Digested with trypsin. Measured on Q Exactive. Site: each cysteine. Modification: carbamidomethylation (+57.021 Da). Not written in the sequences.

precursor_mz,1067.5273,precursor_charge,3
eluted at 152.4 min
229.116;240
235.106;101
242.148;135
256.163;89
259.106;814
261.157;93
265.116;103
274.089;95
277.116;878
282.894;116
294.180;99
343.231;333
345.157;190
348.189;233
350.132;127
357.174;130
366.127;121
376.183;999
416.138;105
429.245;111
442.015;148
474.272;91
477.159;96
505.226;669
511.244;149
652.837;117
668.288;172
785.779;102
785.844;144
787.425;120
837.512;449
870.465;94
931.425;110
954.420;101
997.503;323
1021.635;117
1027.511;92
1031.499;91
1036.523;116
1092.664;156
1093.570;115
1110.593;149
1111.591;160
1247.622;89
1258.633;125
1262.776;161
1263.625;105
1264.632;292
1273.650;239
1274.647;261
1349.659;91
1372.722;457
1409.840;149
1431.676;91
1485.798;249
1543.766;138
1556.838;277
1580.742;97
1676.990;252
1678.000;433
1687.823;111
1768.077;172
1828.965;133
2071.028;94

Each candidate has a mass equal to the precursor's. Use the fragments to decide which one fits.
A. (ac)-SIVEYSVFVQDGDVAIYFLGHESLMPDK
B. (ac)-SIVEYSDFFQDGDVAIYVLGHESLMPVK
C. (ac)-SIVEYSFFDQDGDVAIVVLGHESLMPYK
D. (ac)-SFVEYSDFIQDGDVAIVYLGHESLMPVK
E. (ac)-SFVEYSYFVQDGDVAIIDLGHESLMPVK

D; (ac)-SFVEYSDFIQDGDVAIVYLGHESLMPVK. Matched fragment ions of the b and y series: 1 for A, 9 for B, 5 for C, 14 for D and 9 for E.

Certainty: 90%
Annotated peaks: 229.116 [int VE] | 242.148 [int IQ] | 259.106 [b2-H2O+] | 261.157 [int FI] | 277.116 [b2+] | 294.180 [y5++] | 343.231 [y3+] | 348.189 [a3+] | 350.132 [int SDF] | 357.174 [int IQD] | 366.127 [int YSD] | 376.183 [b3+] | 416.138 [int QDGD] | 474.272 [y4+] | 505.226 [b4+] | 668.288 [b5+] | 997.503 [y9+] | 1027.511 [y19-NH3++] | 1093.570 [y10-NH3+] | 1110.593 [y10+] | 1111.591 [y10+ 13C] | 1273.650 [y11+] | 1274.647 [y11+ 13C] | 1372.722 [y12+] | 1485.798 [y13+] | 1556.838 [y14+] | 2071.028 [y19+]